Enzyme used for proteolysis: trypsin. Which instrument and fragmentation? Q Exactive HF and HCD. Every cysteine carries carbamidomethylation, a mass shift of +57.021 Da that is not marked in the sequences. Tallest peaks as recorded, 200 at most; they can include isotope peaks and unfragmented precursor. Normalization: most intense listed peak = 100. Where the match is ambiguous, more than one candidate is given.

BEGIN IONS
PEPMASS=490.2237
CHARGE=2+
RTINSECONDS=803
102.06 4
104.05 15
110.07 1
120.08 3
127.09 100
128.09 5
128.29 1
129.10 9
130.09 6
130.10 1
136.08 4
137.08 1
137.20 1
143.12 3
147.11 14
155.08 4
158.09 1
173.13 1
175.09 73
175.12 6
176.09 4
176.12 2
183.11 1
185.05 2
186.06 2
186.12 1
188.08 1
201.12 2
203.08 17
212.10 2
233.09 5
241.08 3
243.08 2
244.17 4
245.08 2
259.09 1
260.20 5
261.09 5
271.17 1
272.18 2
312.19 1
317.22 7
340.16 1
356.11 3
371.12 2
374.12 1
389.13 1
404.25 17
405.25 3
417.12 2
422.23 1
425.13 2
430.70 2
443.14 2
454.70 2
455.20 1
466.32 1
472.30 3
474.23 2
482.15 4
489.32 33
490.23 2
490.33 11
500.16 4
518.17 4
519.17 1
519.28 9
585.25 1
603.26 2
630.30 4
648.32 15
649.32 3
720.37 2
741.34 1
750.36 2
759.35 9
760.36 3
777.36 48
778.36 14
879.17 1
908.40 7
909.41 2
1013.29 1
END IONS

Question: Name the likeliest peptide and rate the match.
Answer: AMEEDSGIK, probability 99%

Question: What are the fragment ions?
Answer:
102.06  imm(E)
104.05  imm(M)
129.10  y1-H2O
130.09  y1-NH3
147.11  y1
175.09  a2
176.09  a2 M+1
203.08  b2
233.09  int. ME-CO
241.08  int. EE-H2O
243.08  int. ME-H2O
245.08  int. ED
259.09  int. EE
260.20  y2
261.09  int. ME
317.22  y3
356.11  int. EED-H2O
374.12  int. EED
389.13  int. EDSG
404.25  y4
405.25  y4 M+1
454.70  y8++
455.20  y8++ M+1
490.23  parent++
519.28  y5
630.30  y6-H2O
648.32  y6
649.32  y6 M+1
759.35  y7-H2O
760.36  y7-H2O M+1
777.36  y7
778.36  y7 M+1
908.40  y8
909.41  y8 M+1

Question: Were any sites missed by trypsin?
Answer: Missed sites: 0.

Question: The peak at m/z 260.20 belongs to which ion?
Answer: The annotation at m/z 260.20 is y2, which stands for the last 2 residues (IK), charge 1+.

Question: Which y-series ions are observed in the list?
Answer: y1, y2, y3, y4, y5, y6, y7 and y8.